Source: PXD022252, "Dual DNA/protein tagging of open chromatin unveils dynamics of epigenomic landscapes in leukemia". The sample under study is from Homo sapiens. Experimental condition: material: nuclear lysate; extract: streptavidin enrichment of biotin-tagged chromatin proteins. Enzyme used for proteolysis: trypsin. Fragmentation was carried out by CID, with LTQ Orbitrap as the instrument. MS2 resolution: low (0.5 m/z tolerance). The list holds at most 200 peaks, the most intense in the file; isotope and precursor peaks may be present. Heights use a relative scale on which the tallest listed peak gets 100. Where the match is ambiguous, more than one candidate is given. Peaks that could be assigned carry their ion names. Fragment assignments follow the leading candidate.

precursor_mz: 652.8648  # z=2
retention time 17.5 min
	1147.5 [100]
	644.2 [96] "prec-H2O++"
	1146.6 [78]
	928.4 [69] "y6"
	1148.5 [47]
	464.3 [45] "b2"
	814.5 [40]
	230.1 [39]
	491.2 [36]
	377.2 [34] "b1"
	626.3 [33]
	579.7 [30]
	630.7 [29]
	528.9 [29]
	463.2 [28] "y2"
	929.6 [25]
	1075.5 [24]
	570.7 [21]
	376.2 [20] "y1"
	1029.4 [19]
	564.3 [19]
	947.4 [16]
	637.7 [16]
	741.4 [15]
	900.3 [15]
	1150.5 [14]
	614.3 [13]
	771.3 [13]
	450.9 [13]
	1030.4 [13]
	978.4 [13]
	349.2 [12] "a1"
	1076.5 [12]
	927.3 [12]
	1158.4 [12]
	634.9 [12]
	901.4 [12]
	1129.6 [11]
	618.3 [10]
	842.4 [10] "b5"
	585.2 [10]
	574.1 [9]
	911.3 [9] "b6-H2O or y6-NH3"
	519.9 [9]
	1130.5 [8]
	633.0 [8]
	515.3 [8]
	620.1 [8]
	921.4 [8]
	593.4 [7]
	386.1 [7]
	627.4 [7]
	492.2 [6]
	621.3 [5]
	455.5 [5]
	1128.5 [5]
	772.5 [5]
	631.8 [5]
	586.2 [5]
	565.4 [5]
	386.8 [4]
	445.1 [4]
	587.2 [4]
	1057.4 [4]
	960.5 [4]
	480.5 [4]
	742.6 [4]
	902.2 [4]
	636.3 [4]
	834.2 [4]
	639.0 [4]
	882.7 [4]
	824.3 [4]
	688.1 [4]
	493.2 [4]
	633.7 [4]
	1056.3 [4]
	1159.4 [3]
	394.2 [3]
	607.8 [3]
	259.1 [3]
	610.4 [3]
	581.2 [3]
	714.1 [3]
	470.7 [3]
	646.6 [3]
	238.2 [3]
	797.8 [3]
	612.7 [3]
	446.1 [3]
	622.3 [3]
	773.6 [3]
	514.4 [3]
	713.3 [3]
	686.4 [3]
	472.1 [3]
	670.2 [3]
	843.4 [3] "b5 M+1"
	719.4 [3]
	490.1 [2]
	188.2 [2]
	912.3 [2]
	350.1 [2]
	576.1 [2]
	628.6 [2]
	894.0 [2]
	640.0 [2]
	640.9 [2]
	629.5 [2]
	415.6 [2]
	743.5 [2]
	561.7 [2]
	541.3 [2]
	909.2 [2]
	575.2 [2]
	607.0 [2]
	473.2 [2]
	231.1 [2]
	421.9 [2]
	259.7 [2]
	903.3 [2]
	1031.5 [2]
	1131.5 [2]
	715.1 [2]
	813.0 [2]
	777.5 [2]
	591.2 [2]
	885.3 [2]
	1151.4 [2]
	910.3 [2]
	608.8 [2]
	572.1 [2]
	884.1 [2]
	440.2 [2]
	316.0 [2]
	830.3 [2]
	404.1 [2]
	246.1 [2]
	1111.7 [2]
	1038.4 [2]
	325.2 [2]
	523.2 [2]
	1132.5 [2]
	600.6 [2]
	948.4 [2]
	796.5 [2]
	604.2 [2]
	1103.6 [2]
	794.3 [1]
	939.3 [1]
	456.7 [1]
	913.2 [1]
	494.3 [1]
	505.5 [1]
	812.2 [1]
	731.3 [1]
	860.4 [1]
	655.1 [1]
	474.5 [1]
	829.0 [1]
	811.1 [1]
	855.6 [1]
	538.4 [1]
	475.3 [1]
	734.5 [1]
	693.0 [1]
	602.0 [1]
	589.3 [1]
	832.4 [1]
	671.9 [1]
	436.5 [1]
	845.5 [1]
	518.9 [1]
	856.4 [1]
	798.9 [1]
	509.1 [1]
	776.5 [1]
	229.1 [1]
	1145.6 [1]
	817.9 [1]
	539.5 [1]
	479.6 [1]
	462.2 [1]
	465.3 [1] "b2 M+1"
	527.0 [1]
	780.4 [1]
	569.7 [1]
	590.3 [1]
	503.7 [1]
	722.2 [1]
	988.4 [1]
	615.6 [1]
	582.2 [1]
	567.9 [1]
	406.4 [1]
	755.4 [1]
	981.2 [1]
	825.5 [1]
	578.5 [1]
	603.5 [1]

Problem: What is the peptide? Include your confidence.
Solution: [TMT6plex]-FSYSQSK[TMT6plex], probable

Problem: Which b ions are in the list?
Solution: b1, b2 and b5.

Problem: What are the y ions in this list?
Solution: y1, y2 and y6.